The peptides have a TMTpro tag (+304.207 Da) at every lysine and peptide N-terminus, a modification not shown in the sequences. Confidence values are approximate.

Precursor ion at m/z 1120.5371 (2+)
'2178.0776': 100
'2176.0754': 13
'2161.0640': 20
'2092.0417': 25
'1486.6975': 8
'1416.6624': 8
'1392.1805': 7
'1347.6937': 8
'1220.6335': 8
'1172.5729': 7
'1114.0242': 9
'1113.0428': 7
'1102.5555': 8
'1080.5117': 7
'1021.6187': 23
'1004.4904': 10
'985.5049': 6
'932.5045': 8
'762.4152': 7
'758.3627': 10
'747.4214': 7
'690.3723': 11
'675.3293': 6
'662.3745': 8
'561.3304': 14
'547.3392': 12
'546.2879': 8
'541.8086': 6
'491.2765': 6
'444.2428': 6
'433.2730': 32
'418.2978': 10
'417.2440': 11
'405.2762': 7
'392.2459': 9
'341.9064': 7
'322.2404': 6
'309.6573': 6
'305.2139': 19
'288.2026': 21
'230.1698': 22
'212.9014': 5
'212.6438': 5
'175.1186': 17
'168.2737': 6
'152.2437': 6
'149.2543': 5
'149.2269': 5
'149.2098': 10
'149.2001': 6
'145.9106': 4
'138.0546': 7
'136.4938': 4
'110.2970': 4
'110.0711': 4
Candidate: QQEANETLAEM[Oxidation]EEELR
Posterior probability: 99%
Modifications: oxidation on M11 | Elemental formula: C85[13C]7H151N23[15N]2O37S | Precursor error: -0.1 ppm | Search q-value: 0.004 | Protein: Vesicle transport through interaction with t-SNAREs homolog 1B (Vti1b, O88384) | Residues: 52-67 | Neutral mass: 2239.060 Da | Order not shown by the fragments: A4-E6, T7-M11
Fragment annotation:
* 175.1186 = y1
* 288.2026 = y2
* 305.2139 = intact tag
* 405.2762 = a1
* 417.2440 = y3
* 433.2730 = b1
* 546.2879 = y4
* 561.3304 = b2
* 662.3745 = a3
* 675.3293 = y5
* 690.3723 = b3
* 758.3627 = y6-CH4SO
* 1004.4904 = b6
* 1172.5729 = y10-CH4SO
* 1486.6975 = y13-CH4SO

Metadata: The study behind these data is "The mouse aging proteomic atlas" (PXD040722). Biological source: Mus musculus. Recorded for this sample: strain: C57BL/6J; genotype: wild type; mixed in run: ages 6, 15, 24 and 30 months. enzyme=trypsin. Acquisition instrument: Orbitrap Fusion Lumos.